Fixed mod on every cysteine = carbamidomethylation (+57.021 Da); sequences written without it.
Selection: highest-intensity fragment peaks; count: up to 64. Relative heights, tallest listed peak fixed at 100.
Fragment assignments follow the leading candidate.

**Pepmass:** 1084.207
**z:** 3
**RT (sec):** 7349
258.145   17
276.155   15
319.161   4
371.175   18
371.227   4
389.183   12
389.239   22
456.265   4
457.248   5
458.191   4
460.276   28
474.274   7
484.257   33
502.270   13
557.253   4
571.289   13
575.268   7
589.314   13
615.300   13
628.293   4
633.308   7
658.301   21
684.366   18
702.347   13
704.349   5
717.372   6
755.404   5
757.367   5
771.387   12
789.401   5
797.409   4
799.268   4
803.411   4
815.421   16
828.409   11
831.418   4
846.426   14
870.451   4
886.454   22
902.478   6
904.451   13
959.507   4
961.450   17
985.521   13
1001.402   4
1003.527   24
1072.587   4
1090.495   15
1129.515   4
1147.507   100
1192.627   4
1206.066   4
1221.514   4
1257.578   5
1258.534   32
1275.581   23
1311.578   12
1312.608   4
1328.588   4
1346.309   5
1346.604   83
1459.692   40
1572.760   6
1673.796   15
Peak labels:
y2 276.155
y3 389.239
y4 460.276
y5 589.314
y6 717.372
y7 846.426
y8 961.450
y9 1090.495
y10 1147.507
y11 1275.581
y12 1346.604
y13 1459.692
y14 1572.760
y15 1673.796
b4 389.183
b5 502.270
b6 633.308
b9 904.451
b10 1003.527
y2-H2O 258.145
y3-H2O 371.227
y7-H2O 828.409
y10-H2O 1129.515
y11-H2O 1257.578
y11-NH3 1258.534
y12-H2O 1328.588
b4-H2O 371.175
b5-H2O 484.257
b6-H2O 615.300
b8-H2O 815.421
b9-H2O 886.454
b10-H2O 985.521
a5 474.274
Match: SIMGLMSLAVSTGTEVTLIAQGEDEQEALEK
Confidence in the match: confident, 99%
Mods: none | Calculated mass: 3249.5996 Da | Bonds covered: 19 of 30 | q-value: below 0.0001 | Protein: HPr-like protein Crh (crh, O06976) | Protein positions: 46-76 | Order not fixed by the main ion series: S1-G4, S7-A9, S11-V16, E30-K31

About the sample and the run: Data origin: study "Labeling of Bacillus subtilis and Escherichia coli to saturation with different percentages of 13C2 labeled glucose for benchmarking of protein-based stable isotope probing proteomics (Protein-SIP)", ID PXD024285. The study covers Escherichia coli and Bacillus subtilis subsp. subtilis 6051-HGW. The sample: strain: ATCC 6051; material: cells; medium: Bacillus minimal medium with glucose; treatment: glucose-2-13C labeling; dose: 0% 13C2 glucose (natural abundance). Proteins were digested with trypsin. Acquisition details: instrument Q Exactive Plus, fragmentation HCD.